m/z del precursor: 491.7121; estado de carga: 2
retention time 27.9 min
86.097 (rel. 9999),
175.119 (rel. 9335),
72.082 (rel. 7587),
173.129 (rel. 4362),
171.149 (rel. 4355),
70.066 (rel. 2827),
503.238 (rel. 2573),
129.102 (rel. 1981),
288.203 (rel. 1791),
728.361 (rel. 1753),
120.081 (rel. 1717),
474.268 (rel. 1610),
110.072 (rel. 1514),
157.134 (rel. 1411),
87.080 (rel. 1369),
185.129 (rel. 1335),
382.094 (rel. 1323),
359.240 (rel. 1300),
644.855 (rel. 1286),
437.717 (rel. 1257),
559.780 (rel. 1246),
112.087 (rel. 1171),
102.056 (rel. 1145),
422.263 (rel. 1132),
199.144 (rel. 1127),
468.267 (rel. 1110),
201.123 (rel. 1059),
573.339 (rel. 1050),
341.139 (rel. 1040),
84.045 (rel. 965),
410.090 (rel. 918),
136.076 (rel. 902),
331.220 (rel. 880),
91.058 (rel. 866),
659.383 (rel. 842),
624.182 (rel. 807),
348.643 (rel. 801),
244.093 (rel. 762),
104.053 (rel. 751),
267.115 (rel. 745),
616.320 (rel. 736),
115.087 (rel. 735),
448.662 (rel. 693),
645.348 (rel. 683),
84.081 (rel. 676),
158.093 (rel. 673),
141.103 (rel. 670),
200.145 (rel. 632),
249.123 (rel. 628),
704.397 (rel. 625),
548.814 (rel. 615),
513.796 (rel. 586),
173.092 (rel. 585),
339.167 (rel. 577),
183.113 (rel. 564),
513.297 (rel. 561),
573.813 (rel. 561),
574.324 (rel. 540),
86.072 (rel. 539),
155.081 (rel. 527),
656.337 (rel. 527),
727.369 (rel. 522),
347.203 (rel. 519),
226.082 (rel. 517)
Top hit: LNEVDAIR with an iron(III) ion in place of three protons (+52.911 Da) (unlocalised)
Estimated probability: 0.90
Other candidates: nothing close
From protein: Glutamine synthetase (glnA, Q0RFE4)
Annotation:
72.082: immonium V
86.097: immonium L/I
112.087: immonium R-NH3
158.093: y1-NH3+
175.119: y1+
288.203: y2+
359.240: y3+
382.094: a3+
410.090: b3+
474.268: y4+
573.339: y5+
624.182: b5+

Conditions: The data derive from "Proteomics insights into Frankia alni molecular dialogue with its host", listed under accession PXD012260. The biological material was derived from Frankia alni ACN14a. Recorded for this sample: strain: ACN14a. Proteolysis was carried out with trypsin. Analysis was carried out on Q Exactive.